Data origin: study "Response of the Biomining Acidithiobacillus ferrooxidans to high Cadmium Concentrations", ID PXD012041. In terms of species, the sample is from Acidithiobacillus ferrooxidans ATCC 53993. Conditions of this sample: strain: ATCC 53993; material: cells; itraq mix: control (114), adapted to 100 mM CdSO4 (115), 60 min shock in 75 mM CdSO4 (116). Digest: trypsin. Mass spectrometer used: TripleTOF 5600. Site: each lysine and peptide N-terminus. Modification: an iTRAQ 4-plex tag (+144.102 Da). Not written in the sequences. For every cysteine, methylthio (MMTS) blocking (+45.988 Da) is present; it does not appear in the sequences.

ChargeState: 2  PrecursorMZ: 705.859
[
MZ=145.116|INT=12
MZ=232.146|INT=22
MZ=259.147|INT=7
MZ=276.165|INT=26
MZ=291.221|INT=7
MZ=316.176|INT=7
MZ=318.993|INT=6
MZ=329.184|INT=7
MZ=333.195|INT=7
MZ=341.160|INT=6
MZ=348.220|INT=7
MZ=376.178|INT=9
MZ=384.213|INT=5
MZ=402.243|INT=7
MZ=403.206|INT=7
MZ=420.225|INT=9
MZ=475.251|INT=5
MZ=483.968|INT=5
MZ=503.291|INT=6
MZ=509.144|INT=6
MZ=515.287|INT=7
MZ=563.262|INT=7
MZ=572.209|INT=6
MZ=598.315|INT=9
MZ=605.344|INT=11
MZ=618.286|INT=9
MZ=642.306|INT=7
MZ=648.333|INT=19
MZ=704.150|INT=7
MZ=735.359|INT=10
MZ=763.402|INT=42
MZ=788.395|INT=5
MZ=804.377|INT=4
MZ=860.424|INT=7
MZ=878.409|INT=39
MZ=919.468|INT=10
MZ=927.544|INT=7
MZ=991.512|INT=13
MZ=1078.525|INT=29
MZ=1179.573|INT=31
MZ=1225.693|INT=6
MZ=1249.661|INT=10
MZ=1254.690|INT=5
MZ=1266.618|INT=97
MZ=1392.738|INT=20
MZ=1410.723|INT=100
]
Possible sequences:
1. STSIDSALSETR [99%]
Formula: C54[13C]3H99N16[15N]O24
Cleavages seen: 8 of 11
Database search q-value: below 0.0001
Source protein: Acetyl-coenzyme A synthetase (acs, A0A2W1KCC9)
Taxon: Acidithiobacillus ferrooxidans
Observed mass: 1409.703 Da
Peak labels:
| m/z | ion |
|---|---|
| 232.146 | b1 |
| 276.165 | y2 |
| 333.195 | b2 |
| 420.225 | b3 |
| 515.287 | b4-H2O |
| 648.333 | b5 |
| 735.359 | b6 |
| 763.402 | y7 |
| 788.395 | b7-H2O |
| 860.424 | y8-H2O |
| 878.409 | y8 |
| 919.468 | b8 |
| 991.512 | y9 |
| 1078.525 | y10 |
| 1179.573 | y11 |
| 1410.723 | prec |